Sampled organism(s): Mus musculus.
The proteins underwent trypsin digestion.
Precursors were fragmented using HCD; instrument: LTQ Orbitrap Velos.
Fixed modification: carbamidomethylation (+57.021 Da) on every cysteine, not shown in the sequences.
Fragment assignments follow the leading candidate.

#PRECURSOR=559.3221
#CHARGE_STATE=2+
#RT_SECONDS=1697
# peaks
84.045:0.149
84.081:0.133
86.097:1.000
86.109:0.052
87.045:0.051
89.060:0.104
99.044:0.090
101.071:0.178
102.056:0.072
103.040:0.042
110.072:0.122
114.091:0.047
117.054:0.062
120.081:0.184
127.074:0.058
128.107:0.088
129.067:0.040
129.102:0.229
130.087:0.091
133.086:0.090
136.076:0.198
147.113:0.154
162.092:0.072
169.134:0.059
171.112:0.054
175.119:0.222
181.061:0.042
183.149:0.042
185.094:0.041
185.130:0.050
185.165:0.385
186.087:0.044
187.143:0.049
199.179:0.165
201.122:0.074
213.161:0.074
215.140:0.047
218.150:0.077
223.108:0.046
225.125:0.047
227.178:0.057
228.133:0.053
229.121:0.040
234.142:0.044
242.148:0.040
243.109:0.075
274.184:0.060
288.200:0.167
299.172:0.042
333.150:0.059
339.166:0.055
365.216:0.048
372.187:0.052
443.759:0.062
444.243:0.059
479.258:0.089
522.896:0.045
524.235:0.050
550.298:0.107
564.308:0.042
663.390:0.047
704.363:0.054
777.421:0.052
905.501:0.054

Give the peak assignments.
{"imm(Q-17)": 84.045, "imm(K-17)": 84.081, "imm(L/I)": 86.097, "imm(Q)": 101.071, "imm(F)": 120.081, "y1-18": 129.102, "y1-17": 130.087, "y1": 147.113, "a2": 185.165, "y2-17": 201.122, "b2": 213.161, "y2": 218.150, "int NLA": 299.172, "y3": 365.216, "y4": 479.258, "y5": 550.298, "y6": 663.390, "y7": 777.421, "y8": 905.501}

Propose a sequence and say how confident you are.
#1 VIQNLANFAK	firm